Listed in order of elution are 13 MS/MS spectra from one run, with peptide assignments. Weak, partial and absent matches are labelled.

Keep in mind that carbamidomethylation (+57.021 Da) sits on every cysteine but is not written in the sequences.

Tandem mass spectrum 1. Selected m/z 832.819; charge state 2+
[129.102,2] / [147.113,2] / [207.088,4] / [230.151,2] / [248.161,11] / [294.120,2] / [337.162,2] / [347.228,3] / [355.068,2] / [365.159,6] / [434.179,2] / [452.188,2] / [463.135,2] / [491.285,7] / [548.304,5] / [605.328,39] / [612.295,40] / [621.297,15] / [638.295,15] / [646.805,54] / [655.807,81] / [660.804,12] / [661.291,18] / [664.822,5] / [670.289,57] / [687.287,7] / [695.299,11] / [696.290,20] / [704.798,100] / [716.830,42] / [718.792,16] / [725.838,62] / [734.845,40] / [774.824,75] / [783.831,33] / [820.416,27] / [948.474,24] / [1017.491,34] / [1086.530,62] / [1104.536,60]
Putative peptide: ASS(+79.97)HSS(+79.97)QSQGGGSVTK 0.75 / AS(+79.97)SHSS(+79.97)QSQGGGSVTK 0.25
Localization is not certain.
Protein: Prelamin-A/C (Lmna, P48678) | Protein positions: 402-417 | Neutral mass: 1663.623 Da
Fragment annotation (top candidate): 129.102 [y1-H2O], 147.113 [y1], 230.151 [y2-H2O], 248.161 [y2], 347.228 [y3], 365.159 [b4-H3PO4], 452.188 [b5-H3PO4], 463.135 [b4], 491.285 [y5], 548.304 [y6], 605.328 [y7], 621.297 [y13-H3PO4^2], 670.289 [y13^2], 704.798 [y14-H3PO4^2], 783.831 [precursor-H3PO4^2], 820.416 [y9], 948.474 [y10], 1017.491 [y11-H3PO4], 1104.536 [y12-H3PO4]

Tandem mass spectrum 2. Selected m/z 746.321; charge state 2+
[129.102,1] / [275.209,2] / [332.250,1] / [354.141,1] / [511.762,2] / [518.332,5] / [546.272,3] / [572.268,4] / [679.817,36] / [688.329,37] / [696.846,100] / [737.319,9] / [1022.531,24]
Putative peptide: QSSS(+79.97)PYEDKDKK 0.85
Calculated monoisotopic mass: 1490.6290 Da | Protein: Serine/arginine repetitive matrix protein 2 (Srrm2, Q8BTI8) | Protein positions: 330-341 | Neutral mass: 1490.627 Da | Stretches of unproven order: Q1-S4, P5-D8, K9-D10
Fragment annotation: 129.102 [y1-H2O], 275.209 [y2], 511.762 [y8^2], 518.332 [y4], 546.272 [y9-H3PO4^2], 737.319 [precursor-H2O^2], 1022.531 [y8]

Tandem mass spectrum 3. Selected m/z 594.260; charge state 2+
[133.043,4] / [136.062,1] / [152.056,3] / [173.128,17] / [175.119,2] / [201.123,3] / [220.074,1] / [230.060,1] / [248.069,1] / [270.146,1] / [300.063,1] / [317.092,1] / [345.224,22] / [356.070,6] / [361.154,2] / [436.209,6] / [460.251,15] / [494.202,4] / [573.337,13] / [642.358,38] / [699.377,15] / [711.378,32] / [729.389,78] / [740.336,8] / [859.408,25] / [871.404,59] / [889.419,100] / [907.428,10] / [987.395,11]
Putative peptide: SLCSS(+79.97)LDGLR 0.99
Calculated monoisotopic mass: 1186.5053 Da | Protein: Gag protein (Q3UGR7) | Protein positions: 142-151 | Neutral mass: 1186.505 Da | Stretches of unproven order: S1-L2, G8-L9
Fragment annotation: 133.043 [C(cam) immonium], 173.128 [a2], 175.119 [y1], 201.123 [b2], 220.074 [internal CS-CO], 230.060 [internal CS-H2O], 248.069 [internal CS], 345.224 [y3], 361.154 [b3], 460.251 [y4], 494.202 [y8^2], 573.337 [y5], 642.358 [y6-H3PO4], 729.389 [y7-H3PO4], 740.336 [y6], 889.419 [y8-H3PO4], 987.395 [y8]

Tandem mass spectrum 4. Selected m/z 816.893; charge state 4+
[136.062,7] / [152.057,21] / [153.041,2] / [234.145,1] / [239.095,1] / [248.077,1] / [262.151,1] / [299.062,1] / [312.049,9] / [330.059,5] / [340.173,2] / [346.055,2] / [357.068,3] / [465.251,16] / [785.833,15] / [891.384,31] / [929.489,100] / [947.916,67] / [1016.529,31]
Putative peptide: RNS(+79.97)PMAQTPPCHLPNIPGVTSPGALIEDSK 0.35 / RNSPMAQT(+79.97)PPCHLPNIPGVTSPGALIEDSK 0.25
Localization is not certain.
Neutral mass: 3263.543 Da
Fragment annotation (top candidate): 234.145 [y2], 340.173 [b3-H3PO4], 465.251 [y9^2], 785.833 [b13^2], 891.384 [b15^2], 929.489 [y9], 947.916 [b16^2], 1016.529 [y10]

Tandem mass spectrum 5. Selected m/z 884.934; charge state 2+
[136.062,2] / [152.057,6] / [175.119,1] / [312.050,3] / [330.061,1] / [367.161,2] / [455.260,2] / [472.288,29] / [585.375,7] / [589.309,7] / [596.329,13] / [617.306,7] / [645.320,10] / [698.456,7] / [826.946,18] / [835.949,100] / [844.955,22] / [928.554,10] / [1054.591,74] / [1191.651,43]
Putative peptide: (-17.03)-QPASLHGS(+79.97)TELLPLSR 0.95
Calculated monoisotopic mass: 1767.8557 Da | Protein: Rab GTPase-binding effector protein 2 (Rabep2, Q91WG2) | Protein positions: 173-188 | Neutral mass: 1767.853 Da | Stretches of unproven order: Q1-S4, G7-S8, T9-E10, P13-S15
Fragment annotation: 175.119 [y1], 367.161 [b4], 455.260 [y4-NH3], 472.288 [y4], 585.375 [y5], 589.309 [a6], 596.329 [y11-H3PO4^2], 617.306 [b6], 645.320 [y11^2], 698.456 [y6], 835.949 [precursor-H3PO4^2], 928.554 [y8], 1054.591 [y10-H3PO4], 1191.651 [y11-H3PO4]

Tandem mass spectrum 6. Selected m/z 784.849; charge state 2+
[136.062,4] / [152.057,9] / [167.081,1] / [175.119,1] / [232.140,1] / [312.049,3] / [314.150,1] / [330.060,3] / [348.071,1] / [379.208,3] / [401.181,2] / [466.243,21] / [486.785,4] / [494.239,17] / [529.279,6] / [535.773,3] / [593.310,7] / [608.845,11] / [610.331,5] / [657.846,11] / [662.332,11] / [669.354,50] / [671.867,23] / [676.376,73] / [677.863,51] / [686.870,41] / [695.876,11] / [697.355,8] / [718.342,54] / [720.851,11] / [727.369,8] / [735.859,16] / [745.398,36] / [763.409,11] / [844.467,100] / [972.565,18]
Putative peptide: SS(+79.97)PFKVS(+79.97)PLSFGR 0.70 / S(+79.97)SPFKVS(+79.97)PLSFGR 0.30
Localization is not certain.
Protein: Caveolae-associated protein 2 (Cavin2, Q63918) | Protein positions: 287-299 | Neutral mass: 1567.683 Da
Fragment annotation (top candidate): 175.119 [y1], 232.140 [y2], 379.208 [y3], 401.181 [b4-H3PO4], 466.243 [y4], 486.785 [y9-H3PO4^2], 529.279 [b5-H3PO4], 535.773 [y9^2], 608.845 [y11-H3PO4^2], 676.376 [y6], 735.859 [precursor-H3PO4^2], 745.398 [y7-H3PO4], 844.467 [y8-H3PO4], 972.565 [y9-H3PO4]

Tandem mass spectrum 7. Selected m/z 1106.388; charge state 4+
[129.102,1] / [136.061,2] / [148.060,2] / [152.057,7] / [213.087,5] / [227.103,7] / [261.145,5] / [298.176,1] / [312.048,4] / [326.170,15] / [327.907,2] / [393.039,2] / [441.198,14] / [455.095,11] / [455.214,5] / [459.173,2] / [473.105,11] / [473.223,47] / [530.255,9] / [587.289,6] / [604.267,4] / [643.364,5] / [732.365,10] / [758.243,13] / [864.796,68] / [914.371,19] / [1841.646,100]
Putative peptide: no confident match
Neutral mass: 4421.523 Da

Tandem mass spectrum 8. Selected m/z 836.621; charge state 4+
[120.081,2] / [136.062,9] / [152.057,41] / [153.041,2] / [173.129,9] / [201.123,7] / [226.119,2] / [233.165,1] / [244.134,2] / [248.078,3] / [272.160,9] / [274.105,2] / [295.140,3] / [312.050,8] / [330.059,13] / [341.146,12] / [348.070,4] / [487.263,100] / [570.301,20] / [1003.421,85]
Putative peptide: TVAIS(+79.97)DAAQLPQDYCTTPGGTLFSTT(+79.97)PGGTR 0.30 / TVAISDAAQLPQDYCTT(+79.97)PGGTLFSTT(+79.97)PGGTR 0.15
Localization is not certain.
Neutral mass: 3342.455 Da
Fragment annotation (top candidate): 120.081 [F immonium], 173.129 [a2], 201.123 [b2], 226.119 [internal PQ], 244.134 [y5^2], 272.160 [b3], 341.146 [internal PQD], 487.263 [y5], 570.301 [y6-H3PO4], 1003.421 [y9]

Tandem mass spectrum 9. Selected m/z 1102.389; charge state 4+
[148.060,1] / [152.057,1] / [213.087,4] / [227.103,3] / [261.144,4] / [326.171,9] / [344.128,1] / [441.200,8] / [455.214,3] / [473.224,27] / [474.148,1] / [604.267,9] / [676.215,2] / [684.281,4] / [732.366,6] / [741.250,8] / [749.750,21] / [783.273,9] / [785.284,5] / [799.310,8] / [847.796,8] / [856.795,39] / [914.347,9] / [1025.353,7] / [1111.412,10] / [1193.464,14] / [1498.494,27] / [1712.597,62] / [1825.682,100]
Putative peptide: FSEMMDHM(+15.99)GGDEDVDLPEVDGADDDS(+79.97)QDS(+79.97)DDEKMPDLE 0.35 / FSEM(+15.99)MDHMGGDEDVDLPEVDGADDDS(+79.97)QDS(+79.97)DDEKMPDLE 0.30 / FSEMM(+15.99)DHMGGDEDVDLPEVDGADDDS(+79.97)QDS(+79.97)DDEKMPDLE 0.25
Localization is not certain.
Protein: Prostaglandin E synthase 3 (Ptges3, Q9R0Q7) | Protein positions: 123-160 | Neutral mass: 4405.527 Da
Fragment annotation (top candidate): 148.060 [y1], 213.087 [internal PD], 227.103 [internal PE], 261.144 [y2], 326.171 [internal DLP], 344.128 [internal MPD], 441.200 [internal PEVD], 455.214 [y4-H2O], 473.224 [y4], 604.267 [y5], 732.366 [y6], 741.250 [b6], 749.750 [b13^2], 847.796 [b15-H2O^2], 856.795 [b15^2], 1025.353 [b8], 1498.494 [b13], 1712.597 [b15], 1825.682 [b16]

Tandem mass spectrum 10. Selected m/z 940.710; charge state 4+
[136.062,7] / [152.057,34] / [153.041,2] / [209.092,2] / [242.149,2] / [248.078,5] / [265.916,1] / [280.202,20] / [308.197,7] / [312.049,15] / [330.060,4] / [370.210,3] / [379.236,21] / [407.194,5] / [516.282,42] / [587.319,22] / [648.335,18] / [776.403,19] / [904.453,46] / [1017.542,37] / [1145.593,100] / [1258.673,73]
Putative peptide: (-17.03)-QPPPLAPQS(+79.97)PQGGVLGGGSSNQQQQIQLQQLQMEK 0.65 / (-17.03)-QPPPLAPQSPQGGVLGGGS(+79.97)SNQQQQIQLQQLQMEK 0.10 / (-17.03)-QPPPLAPQSPQGGVLGGGSS(+79.97)NQQQQIQLQQLQMEK 0.10
Localization is not certain.
Protein: Transcriptional coactivator YAP1 (Yap1, P46938) | Protein positions: 266-300 | Neutral mass: 3758.811 Da
Fragment annotation (top candidate): 209.092 [b2], 242.149 [internal QI], 308.197 [internal PPL], 370.210 [internal QQI], 379.236 [internal PPLA], 407.194 [y3], 516.282 [b5], 587.319 [b6], 648.335 [y5], 776.403 [y6], 904.453 [y7], 1017.542 [y8], 1145.593 [y9], 1258.673 [y10]

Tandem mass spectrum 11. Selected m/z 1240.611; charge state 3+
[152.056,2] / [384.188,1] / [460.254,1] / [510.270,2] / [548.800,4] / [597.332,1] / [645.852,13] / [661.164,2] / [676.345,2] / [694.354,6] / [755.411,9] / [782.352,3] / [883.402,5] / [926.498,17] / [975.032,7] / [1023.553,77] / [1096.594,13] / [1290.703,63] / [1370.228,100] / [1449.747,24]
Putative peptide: (+42.01)-MLSGS(+79.97)PGQTPPAPFPSPPPPAPAQPPPPFPQFHVK 0.70 / (+42.01)-MLS(+79.97)GSPGQTPPAPFPSPPPPAPAQPPPPFPQFHVK 0.15 / (+42.01)-MLSGSPGQT(+79.97)PPAPFPSPPPPAPAQPPPPFPQFHVK 0.05
Localization is not certain.
Protein: MAP kinase-activated protein kinase 2 (Mapkapk2, P49138) | Protein positions: 1-35 | Neutral mass: 3718.811 Da
Fragment annotation (top candidate): 384.188 [internal PGQT], 460.254 [internal PPPPA], 510.270 [internal PPAPF], 548.800 [y9^2], 597.332 [y10^2], 645.852 [y11^2], 755.411 [y6], 782.352 [b8-H3PO4], 883.402 [b9-H3PO4], 926.498 [y17^2], 975.032 [y18^2], 1023.553 [y19^2], 1096.594 [y9], 1290.703 [y11], 1370.228 [y26^2]

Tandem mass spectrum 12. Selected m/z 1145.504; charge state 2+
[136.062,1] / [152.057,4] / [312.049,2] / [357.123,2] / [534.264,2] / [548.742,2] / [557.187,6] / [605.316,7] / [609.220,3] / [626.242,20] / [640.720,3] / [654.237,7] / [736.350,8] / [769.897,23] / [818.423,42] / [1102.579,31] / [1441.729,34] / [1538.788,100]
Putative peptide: (-17.03)-QMNMS(+79.97)PPPGNAGPVIMSLEEK 0.90
Calculated monoisotopic mass: 2288.9881 Da | Neutral mass: 2288.993 Da | Stretches of unproven order: Q1-N3, M4-S5, P8-A11, G12-I15, S17-K21
Fragment annotation: 357.123 [b3], 534.264 [internal PPPGNA], 557.187 [b5-H3PO4], 605.316 [y5], 654.237 [b6-H3PO4], 736.350 [y6], 769.897 [y15^2], 818.423 [y16^2], 1102.579 [y10], 1441.729 [y14], 1538.788 [y15]

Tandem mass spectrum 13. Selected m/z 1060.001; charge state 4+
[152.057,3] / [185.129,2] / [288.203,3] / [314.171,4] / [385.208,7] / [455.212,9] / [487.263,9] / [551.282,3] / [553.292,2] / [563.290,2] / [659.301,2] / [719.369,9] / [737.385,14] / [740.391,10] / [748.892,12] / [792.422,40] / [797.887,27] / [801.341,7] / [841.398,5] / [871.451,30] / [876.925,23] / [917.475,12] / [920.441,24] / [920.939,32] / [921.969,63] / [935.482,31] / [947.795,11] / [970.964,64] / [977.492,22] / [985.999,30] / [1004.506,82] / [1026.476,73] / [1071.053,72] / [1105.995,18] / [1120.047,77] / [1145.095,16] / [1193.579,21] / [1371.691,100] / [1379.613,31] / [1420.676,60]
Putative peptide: LAEAPSPAPTPS(+79.97)PTPLEDFGLQTSASPGRLS(+79.97)PDFVEELR 0.55 / LAEAPSPAPTPSPT(+79.97)PLEDFGLQTSASPGRLS(+79.97)PDFVEELR 0.20 / LAEAPS(+79.97)PAPTPSPTPLEDFGLQTSASPGRLS(+79.97)PDFVEELR 0.05
Localization is not certain.
Neutral mass: 4235.975 Da
Fragment annotation (top candidate): 185.129 [b2], 288.203 [y2], 314.171 [b3], 385.208 [b4], 455.212 [internal PLED], 551.282 [b6-H2O], 659.301 [internal PLEDFG], 719.369 [b8-H2O], 737.385 [b8], 748.892 [y13-H3PO4^2], 792.422 [y6], 797.887 [y13^2], 841.398 [y14^2], 871.451 [y16-H3PO4^2], 876.925 [y15^2], 917.475 [b10-H2O], 920.441 [y16^2], 920.939 [y16^2 isotope], 921.969 [y17-H3PO4^2], 935.482 [b10], 970.964 [y17^2], 985.999 [y18-H3PO4^2], 1004.506 [y8], 1026.476 [y18-NH3^2], 1071.053 [y20-H3PO4^2], 1120.047 [y20^2], 1193.579 [y21^2], 1371.691 [y25-H3PO4^2], 1379.613 [b14-H2O], 1420.676 [y25^2]

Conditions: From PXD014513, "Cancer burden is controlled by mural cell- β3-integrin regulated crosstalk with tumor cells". Taxonomy: Mus musculus. Recorded for this sample: extract: TiO2 phosphopeptide enrichment. Digestion: trypsin. Spectra were acquired on Q Exactive Plus.